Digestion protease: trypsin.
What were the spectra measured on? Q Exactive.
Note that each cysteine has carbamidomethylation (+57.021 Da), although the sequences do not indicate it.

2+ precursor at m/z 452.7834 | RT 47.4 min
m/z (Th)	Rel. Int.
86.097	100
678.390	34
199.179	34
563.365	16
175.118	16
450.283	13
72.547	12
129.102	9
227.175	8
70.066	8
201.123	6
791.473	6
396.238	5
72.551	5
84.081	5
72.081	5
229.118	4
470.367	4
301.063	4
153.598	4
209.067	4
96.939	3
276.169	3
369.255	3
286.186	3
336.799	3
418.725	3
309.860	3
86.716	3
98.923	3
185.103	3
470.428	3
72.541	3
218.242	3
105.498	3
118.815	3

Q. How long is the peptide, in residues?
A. It has 7 residues.

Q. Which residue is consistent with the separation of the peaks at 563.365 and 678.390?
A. Subtraction gives 115.025, which matches the residue mass of aspartate (D) (115.027).

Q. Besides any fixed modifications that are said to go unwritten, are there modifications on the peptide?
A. Modifications to report: none.

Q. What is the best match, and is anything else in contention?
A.
* LLDIFKR	secure

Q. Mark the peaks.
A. y1 (175.118) | y3 (450.283) | y4 (563.365) | y5 (678.390) | y6 (791.473) | y6^2 (396.238) | b2 (227.175) | y2-NH3 (286.186) | a2 (199.179) | internal LD-CO (201.123) | internal LD (229.118) | internal FK (276.169) | K-NH3 immonium (84.081) | L/I immonium (86.097)

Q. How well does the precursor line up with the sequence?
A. The calculated value is m/z 452.7844, and the resulting error is -2.1 ppm.

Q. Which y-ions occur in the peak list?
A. y1, y3, y4, y5 and y6.

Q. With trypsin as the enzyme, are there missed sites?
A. Count: 1. Location: after K6.